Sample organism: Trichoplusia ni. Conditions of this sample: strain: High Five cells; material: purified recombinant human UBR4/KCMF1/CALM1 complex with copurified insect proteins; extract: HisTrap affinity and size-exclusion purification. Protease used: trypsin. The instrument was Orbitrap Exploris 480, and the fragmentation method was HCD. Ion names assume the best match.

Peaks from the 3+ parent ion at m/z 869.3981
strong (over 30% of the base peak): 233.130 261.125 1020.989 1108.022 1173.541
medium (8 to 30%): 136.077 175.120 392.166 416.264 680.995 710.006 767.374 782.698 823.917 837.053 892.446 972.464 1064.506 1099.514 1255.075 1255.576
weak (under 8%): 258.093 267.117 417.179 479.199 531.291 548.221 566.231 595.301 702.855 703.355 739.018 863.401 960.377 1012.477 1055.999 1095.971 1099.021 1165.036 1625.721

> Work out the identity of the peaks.
y1 +R at 175.120 | y4 +AVA at 416.264 | y5 +D at 531.291 | y12^2+ at 702.855 | y13^2+ +E at 767.374 | y14^2+ +I at 823.917 | y15^2+ +H at 892.446 | y16^2+ +C(cam) at 972.464 | y17^2+ +P at 1020.989 | y18^2+ +S at 1064.506 | y19^2+ +S at 1108.022 | y19^3+ at 739.018 | y20^2+ +M at 1173.541 | y20^3+ at 782.698 | y21^2+ +Y at 1255.075 | y21^3+ at 837.053 | b2 +PY at 261.125 | b3 +M at 392.166 | b4 +S at 479.199 | b5 +S at 566.231 | b8 +PC(cam)H at 960.377 | b18^2+ at 1095.971 | y17-NH3^2+ at 1012.477 | y18-NH3^2+ at 1055.999 | y19-H2O^2+ at 1099.021 | y19-NH3^2+ at 1099.514 | y20-NH3^2+ at 1165.036 | b5-H2O at 548.221 | a2 at 233.130 | p-H2O^3+ at 863.401 | internal PC(cam) at 258.093 | immonium Y at 136.077 | y12^2+ isotope at 703.355 | y21^2+ isotope at 1255.576

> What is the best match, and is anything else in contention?
PYMSSPC(cam)HIEVC(cam)LSEREDAVAR
ID confidence: secure, 99%